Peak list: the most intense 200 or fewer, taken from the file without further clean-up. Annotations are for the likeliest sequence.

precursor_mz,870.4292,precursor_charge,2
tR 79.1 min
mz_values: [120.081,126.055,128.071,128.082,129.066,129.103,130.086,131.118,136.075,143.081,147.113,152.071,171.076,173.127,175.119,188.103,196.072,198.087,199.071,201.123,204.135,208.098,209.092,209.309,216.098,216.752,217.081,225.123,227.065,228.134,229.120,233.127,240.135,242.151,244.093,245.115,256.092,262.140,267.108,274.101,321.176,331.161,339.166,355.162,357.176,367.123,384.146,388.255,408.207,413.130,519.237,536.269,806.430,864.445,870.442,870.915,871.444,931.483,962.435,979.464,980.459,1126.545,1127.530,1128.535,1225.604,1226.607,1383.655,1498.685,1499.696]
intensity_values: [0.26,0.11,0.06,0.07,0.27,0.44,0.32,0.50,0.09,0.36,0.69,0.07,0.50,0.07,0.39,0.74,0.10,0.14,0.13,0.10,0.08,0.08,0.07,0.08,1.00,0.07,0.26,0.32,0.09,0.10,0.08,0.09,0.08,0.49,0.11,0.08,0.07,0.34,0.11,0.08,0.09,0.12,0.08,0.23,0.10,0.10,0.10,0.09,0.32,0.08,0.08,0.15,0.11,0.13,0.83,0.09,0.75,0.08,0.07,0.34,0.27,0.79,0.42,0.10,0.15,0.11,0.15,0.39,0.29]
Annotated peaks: y1 +K at 147.11; y3 +SS at 321.18; y4 +S at 408.21; y5 +Q at 536.27; y8 +TNI at 864.45; y9 +D at 979.46; y10 +F at 1126.55; y11 +V at 1225.60; y13 +GT at 1383.66; y14 +D at 1498.69; b2 +LQ at 242.15; b3 +D at 357.18; y1-H2O at 129.10; y1-NH3 at 130.09; y5-NH3 at 519.24; y9-NH3 at 962.44; b2-NH3 at 225.12; b3-H2O at 339.17; internal DGT-H2O at 256.09; internal DGT at 274.10; Imm-F at 120.08; y9 isotope at 980.46; y11 isotope at 1226.61; y14 isotope at 1499.70
Proposed peptides: {"LQDGTVFDTNIQSSSK": 0.99}
Modifications: none | Matched intensity: 39% | Observed mass: 1738.844 Da

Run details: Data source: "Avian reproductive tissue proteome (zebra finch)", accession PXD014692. The biological source of the sample is Taeniopygia guttata. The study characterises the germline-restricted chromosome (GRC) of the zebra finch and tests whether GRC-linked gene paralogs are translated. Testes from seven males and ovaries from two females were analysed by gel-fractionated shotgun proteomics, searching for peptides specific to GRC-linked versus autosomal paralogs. Cleaved with trypsin. Spectra from Q Exactive, fragmentation method HCD.